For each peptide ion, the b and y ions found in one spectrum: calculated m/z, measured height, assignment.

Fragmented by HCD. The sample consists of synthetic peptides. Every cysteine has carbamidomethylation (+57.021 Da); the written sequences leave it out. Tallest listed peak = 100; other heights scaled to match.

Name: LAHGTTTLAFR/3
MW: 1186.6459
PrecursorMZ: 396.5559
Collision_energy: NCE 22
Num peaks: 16
175.119 6 y1
185.128 3 b2
197.116 5 y3++
253.658 12 y4++
304.182 3 y5++
322.187 28 y2
341.680 2 b7++
393.224 100 y3
398.222 1 b8++
480.257 3 b5
506.309 48 y4
537.788 1 y10++
581.304 10 b6
607.356 8 y5
682.352 23 b7
795.436 3 b8

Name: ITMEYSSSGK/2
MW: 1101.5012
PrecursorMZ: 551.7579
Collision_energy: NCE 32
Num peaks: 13
147.113 3 y1
204.134 4 y2
215.139 40 b2
291.166 9 y3
378.198 12 y4
444.692 7 y8++
465.230 21 y5
475.222 2 b4
495.216 2 y9++
628.294 45 y6
757.336 50 y7
888.377 100 y8
989.424 63 y9

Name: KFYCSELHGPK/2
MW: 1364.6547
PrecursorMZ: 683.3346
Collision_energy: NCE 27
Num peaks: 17
147.113 8 y1
244.166 19 y2
276.171 19 b2
301.187 34 y3
438.246 15 y4
439.234 5 b3
545.753 16 y9++
551.330 7 y5
561.755 6 b9++
619.287 73 y10++
767.405 23 y7
927.435 46 y8
928.423 16 b7
1065.482 30 b8
1090.499 100 y9
1122.504 8 b9
1237.567 55 y10

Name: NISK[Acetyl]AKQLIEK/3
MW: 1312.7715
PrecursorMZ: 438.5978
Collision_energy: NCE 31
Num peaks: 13
147.113 34 y1
228.134 14 b2
276.155 28 y2
379.742 2 y6++
389.239 17 y3
415.261 11 y7++
500.314 29 y8++
502.324 15 y4
543.830 100 y9++
600.372 14 y10++
630.382 13 y5
758.477 11 y6
829.514 34 y7

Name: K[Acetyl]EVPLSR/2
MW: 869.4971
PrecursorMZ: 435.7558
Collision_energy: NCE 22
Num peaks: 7
175.119 4 y1
262.151 5 y2
300.155 52 b2
399.224 46 b3
472.288 100 y4
571.356 57 y5
700.399 18 y6

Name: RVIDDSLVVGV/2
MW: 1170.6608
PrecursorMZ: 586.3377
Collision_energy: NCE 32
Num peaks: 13
118.086 8 y1
175.108 26 y2
274.176 14 y3
343.677 1 b6++
400.219 2 b7++
449.753 2 b8++
484.288 8 b4
599.315 10 b5
686.347 23 b6
799.431 90 b7
898.499 100 b8
997.568 18 b9
1054.589 7 b10

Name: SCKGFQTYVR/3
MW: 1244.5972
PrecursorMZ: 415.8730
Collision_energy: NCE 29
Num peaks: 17
175.119 56 y1
219.129 4 y3++
248.070 12 b2
274.187 39 y2
290.631 2 b5++
354.660 2 b6++
376.165 5 b3
405.184 2 b7++
433.186 10 b4
437.251 69 y3
499.775 16 y8++
538.298 100 y4
579.790 9 y9++
580.255 12 b5
708.313 2 b6
813.425 5 y6
870.447 21 y7

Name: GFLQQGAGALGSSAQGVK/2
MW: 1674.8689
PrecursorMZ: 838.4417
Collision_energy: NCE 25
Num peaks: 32
147.113 11 y1
205.097 12 b2
246.181 2 y2
303.203 13 y3
318.181 22 b3
431.261 6 y4
446.240 18 b4
502.298 6 y5
574.298 19 b5
589.330 8 y6
615.826 9 y14++
631.320 6 b6
676.362 12 y7
679.855 21 y15++
702.357 16 b7
733.384 63 y8
736.397 18 y16++
759.378 4 b8
809.931 1 y17++
830.416 15 b9
846.468 46 y9
917.505 19 y10
943.500 14 b10
974.527 76 y11
1000.521 3 b11
1045.564 25 y12
1087.553 1 b12
1102.585 100 y13
1230.644 48 y14
1358.702 10 y15
1373.681 3 b15
1529.771 4 b17

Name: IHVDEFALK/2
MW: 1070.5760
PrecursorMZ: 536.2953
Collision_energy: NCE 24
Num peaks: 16
147.113 7 y1
251.150 56 b2
260.197 3 y2
331.234 1 y3
350.219 12 b3
465.246 2 b4
478.302 3 y4
479.753 100 y8++
594.288 2 b5
607.345 4 y5
722.372 17 y6
741.357 2 b6
812.394 8 b7
821.440 79 y7
925.478 6 b8
958.499 3 y8